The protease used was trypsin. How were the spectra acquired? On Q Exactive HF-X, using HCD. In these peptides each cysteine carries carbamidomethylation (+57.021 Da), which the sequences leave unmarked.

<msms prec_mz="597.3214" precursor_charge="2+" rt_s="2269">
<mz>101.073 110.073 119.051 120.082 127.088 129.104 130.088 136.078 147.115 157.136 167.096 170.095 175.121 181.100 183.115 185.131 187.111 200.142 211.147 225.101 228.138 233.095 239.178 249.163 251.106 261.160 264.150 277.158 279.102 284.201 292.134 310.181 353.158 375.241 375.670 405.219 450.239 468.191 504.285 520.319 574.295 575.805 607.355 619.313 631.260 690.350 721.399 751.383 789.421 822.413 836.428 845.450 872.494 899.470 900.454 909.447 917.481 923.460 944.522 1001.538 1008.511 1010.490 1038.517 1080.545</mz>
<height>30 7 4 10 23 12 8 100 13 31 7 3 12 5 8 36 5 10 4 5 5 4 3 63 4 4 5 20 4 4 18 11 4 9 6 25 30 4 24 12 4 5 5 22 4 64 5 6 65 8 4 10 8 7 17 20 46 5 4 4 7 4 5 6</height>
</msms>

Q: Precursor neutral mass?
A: Evaluating 2 × (m/z − 1.00728) gives 1192.628 Da.

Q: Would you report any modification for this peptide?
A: No, none.

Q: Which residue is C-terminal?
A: Arginine, written R.

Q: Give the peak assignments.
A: 175.121 [y1 +R] | 375.241 [y3 +TV] | 619.313 [y5 +DE] | 789.421 [y7 +VA] | 917.481 [y8 +Q] | 1080.545 [y9 +Y] | 277.158 [b2 +LY] | 405.219 [b3 +Q] | 504.285 [b4 +V] | 690.350 [b6 +AD] | 899.470 [y8-H2O] | 900.454 [y8-NH3] | 450.239 [y8-H2O 2+] | 249.163 [a2] | 200.142 [internal QV-CO] | 228.138 [internal QV] | 292.134 [internal YQ] | 101.073 [imm. Q] | 136.078 [imm. Y]

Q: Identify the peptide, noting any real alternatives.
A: LYQVADETVR [firm]
Looks chimeric with: ALVSATEM(ox)LNK/2 at m/z 596.83, with 147.115 [y1] | 185.131 [b2] | 261.160 [y2] | 284.201 [b3] | 822.413 [y7] | 909.447 [y8] | 1008.511 [y9]